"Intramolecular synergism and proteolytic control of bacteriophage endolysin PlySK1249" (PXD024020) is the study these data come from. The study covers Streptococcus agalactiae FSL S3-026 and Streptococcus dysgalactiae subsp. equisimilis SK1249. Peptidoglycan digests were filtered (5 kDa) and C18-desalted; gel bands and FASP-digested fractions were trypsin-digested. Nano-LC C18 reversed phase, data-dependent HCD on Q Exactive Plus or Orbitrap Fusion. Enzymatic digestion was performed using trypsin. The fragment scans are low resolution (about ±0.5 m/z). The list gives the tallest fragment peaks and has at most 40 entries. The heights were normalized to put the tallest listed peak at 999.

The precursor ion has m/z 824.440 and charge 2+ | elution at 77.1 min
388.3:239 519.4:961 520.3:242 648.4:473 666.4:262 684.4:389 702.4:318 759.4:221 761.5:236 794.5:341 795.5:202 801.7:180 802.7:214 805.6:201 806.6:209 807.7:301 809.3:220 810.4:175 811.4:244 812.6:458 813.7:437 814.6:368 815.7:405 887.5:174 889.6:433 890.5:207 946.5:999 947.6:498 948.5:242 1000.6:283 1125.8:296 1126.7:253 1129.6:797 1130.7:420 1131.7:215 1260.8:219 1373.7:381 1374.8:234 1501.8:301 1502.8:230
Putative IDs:
1) STISEALGAGLEMIQK, firm
Molecular formula: C70H122N18O25S
Explained intensity: 69%
Backbone bonds with an ion: 9 of 15
Species: Streptococcus agalactiae
Assignments:
m/z 946.5: y9
m/z 519.4: y4
m/z 1129.6: b12
m/z 947.6: y9 isotope
m/z 648.4: y5
m/z 812.6: b9-H2O
m/z 889.6: y8
m/z 1130.7: y11
m/z 815.7: prec-H2O++
m/z 684.4: b7-H2O
m/z 1373.7: b14
m/z 702.4: b7
m/z 1501.8: b15
m/z 1000.6: b11
m/z 520.3: y4 isotope
m/z 388.3: y3
m/z 761.5: y6
m/z 1374.8: b14 isotope
m/z 1502.8: b15 isotope
m/z 759.4: b8
m/z 1260.8: b13
m/z 1131.7: y11 isotope
m/z 890.5: y8 isotope
m/z 887.5: b10